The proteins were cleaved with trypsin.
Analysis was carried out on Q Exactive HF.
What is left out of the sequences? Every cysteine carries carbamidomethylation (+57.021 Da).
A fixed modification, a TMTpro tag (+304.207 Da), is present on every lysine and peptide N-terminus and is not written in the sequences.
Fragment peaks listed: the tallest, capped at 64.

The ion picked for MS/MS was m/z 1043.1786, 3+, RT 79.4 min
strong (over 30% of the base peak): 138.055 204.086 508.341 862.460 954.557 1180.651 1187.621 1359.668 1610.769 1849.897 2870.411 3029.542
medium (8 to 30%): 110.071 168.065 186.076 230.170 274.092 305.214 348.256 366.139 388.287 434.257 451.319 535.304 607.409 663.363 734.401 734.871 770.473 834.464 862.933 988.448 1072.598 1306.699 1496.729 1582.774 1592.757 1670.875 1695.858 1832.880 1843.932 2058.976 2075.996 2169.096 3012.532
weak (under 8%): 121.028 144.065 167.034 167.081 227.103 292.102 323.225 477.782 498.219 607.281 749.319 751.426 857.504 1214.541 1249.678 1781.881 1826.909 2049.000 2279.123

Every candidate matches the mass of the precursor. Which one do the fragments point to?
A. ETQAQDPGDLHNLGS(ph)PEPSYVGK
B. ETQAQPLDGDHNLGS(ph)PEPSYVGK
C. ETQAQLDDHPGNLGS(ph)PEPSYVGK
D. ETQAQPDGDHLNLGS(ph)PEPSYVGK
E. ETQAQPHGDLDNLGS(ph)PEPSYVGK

Option: B; peptide: ETQAQPLDGDHNLGS(ph)PEPSYVGK. Matched b and y ions stand at 16 for A, 18 for B, 15 for C, 15 for D and 15 for E.

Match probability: 0.99
Interpreted peaks:
H immonium: 110.071
int PE: 227.103
cleaved tag: 305.214
b(1): 434.257
y(1): 451.319
y(6)++: 477.782
int PLDGD: 498.219
y(2): 508.341
b(2): 535.304
y(3): 607.409
b(3): 663.363
b(4): 734.401
y(4): 770.473
a(5): 834.464
y(5): 857.504
b(5): 862.460
y(6): 954.557
b(7): 1072.598
y(8): 1180.651
b(8): 1187.621
y(9)-H3PO4: 1249.678
y(10)-H3PO4: 1306.699
b(10): 1359.668
b(11): 1496.729
a(12): 1582.774
b(12)-H2O: 1592.757
b(12): 1610.769
y(13)-H3PO4: 1670.875
b(15)-H3PO4: 1849.897
b(17)-H3PO4: 2075.996